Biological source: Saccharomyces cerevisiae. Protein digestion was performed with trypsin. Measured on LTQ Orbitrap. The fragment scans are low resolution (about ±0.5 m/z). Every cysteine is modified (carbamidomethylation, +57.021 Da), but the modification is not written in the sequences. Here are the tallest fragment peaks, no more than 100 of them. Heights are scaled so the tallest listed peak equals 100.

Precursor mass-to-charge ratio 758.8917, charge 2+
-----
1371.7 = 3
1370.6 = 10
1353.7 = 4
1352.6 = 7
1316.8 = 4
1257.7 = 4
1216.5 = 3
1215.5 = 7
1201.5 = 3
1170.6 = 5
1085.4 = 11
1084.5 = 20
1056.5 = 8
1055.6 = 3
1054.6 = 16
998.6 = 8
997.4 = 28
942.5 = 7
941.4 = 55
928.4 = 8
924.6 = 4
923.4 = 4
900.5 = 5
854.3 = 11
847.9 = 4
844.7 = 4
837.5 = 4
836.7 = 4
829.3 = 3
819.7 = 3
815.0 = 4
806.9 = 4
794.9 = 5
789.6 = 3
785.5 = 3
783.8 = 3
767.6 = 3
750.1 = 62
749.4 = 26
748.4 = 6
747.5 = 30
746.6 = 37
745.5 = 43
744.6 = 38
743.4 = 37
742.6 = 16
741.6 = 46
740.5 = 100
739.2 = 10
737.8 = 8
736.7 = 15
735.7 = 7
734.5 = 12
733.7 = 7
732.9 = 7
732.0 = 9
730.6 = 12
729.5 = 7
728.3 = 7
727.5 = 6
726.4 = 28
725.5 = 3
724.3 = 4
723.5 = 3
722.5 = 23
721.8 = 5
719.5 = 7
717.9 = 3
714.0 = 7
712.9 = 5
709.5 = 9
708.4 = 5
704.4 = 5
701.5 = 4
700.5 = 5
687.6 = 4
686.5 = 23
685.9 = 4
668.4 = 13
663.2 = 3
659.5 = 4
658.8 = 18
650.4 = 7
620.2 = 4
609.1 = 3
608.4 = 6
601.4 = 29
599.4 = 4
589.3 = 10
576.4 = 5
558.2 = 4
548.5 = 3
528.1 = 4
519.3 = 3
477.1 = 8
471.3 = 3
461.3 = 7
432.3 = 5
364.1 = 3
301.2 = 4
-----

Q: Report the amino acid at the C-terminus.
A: Residue: lysine (K).

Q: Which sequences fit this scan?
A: {"VTDFLSQHQNSIK": "very high"}

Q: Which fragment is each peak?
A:
* 461.3 = y4
* 589.3 = y5
* 726.4 = y6
* 854.3 = y7
* 941.4 = y8
* 1054.6 = y9
* 601.4 = y10²⁺
* 1316.8 = y11
* 658.8 = y11²⁺
* 709.5 = y12²⁺
* 576.4 = b5
* 663.2 = b6
* 928.4 = b8
* 1056.5 = b9
* 1170.6 = b10
* 1257.7 = b11
* 1370.6 = b12
* 708.4 = y6-H2O
* 837.5 = y7-NH3
* 923.4 = y8-H2O
* 1352.6 = b12-H2O
* 750.1 = prec-H2O²⁺
* 727.5 = y6 13C
* 942.5 = y8 13C
* 1055.6 = y9 13C
* 1371.7 = b12 13C

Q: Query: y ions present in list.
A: y4, y5, y6, y7, y8, y9, y10, y11 and y12.

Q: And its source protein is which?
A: Ribosome assembly protein 1 (RIA1, P53893), residues 796 to 808.